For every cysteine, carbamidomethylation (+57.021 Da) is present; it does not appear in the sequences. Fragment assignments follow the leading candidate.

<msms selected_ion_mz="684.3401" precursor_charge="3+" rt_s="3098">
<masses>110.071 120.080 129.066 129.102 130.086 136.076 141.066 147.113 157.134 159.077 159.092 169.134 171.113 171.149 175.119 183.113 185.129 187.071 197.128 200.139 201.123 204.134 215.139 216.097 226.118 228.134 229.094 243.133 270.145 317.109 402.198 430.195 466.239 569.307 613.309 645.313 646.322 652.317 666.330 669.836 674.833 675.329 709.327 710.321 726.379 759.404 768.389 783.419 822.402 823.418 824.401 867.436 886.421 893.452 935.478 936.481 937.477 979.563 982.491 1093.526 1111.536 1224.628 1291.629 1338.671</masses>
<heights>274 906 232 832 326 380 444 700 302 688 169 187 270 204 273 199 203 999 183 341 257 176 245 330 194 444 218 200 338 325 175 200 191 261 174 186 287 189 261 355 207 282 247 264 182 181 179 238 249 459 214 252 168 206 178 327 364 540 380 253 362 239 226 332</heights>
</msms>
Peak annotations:
imm(H)	110.071
y_1-H2O	129.102
y_1-NH3	130.086
y_1	147.113
a_2	159.077
b_2	187.071
y_2	204.134
y_5	569.307
y_12²⁺	669.836
y_13²⁺	726.379
y_7	768.389
y_9	982.491
y_10-H2O	1093.526
y_10	1111.536
y_11	1224.628
y_12	1338.671
Candidate: GEEGLNLNLEDVQAHDLGK (near certain)
Modifications: none; Molecular formula: C86H139N25O33; Cleavages seen: 10 of 18; Protein match: 60 kDa heat shock protein, mitochondrial (Hspd1, P63038); Species: Mus musculus; Precursor neutral mass: 2049.998 Da; Peptide ends: one end was not made by the enzyme

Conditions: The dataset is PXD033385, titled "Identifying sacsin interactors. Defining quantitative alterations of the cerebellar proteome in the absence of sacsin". Species listed for the study: Homo sapiens and Mus musculus. The sample: strain: C57BL/6; material: cerebellum; genotype: Sacs knockout; extract: whole tissue lysate (8 M urea); method: Orbitrap Exploris 480. Digestion enzyme: trypsin. Peptides were fragmented with HCD.